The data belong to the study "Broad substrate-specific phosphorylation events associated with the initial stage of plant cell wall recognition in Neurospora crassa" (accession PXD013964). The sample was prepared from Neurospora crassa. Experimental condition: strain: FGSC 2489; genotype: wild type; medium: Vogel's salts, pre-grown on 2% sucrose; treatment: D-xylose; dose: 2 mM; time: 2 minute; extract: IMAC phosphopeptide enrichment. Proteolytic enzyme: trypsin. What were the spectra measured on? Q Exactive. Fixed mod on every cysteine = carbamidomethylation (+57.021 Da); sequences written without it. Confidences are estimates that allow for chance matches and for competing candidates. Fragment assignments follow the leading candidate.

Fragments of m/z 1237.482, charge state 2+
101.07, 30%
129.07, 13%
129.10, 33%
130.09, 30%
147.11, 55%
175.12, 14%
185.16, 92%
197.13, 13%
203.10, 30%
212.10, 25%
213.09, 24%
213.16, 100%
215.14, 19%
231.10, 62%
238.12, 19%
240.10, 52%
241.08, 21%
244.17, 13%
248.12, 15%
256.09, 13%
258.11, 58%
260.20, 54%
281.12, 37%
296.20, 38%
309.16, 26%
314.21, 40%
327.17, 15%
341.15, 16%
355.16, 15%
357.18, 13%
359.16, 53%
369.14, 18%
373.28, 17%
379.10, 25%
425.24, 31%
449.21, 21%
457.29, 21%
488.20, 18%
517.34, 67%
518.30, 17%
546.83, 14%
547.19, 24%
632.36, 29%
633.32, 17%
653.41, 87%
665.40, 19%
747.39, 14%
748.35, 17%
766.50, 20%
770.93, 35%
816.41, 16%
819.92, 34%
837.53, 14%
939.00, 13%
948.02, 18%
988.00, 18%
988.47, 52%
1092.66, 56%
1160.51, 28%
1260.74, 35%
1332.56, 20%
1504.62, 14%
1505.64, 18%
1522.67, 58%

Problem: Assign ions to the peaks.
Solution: Imm-Q at 101.07 | y1-H2O at 129.10 | y1-NH3 at 130.09 | y1 at 147.11 | a2 at 185.16 | b2 at 213.16 | y2 at 260.20 | b3-H2O at 296.20 | b3 at 314.21 | int TEQ-H2O at 341.15 | int TEQ at 359.16 | y3 at 373.28 | b4-H2O at 425.24 | int TEQE at 488.20 | y5 at 517.34 | y6 at 632.36 | y7 at 747.39 | y8-H3PO4 at 816.41 | y12-H3PO4 at 1160.51 | y14-H3PO4 at 1332.56 | y16-H3PO4 at 1504.62

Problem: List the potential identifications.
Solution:
1) VLTEQEGDGDGDGDGDS(+79.97)DDGSIIK	high

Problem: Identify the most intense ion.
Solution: m/z 213.16: b2, the first 2 residues (VL), charge 1+.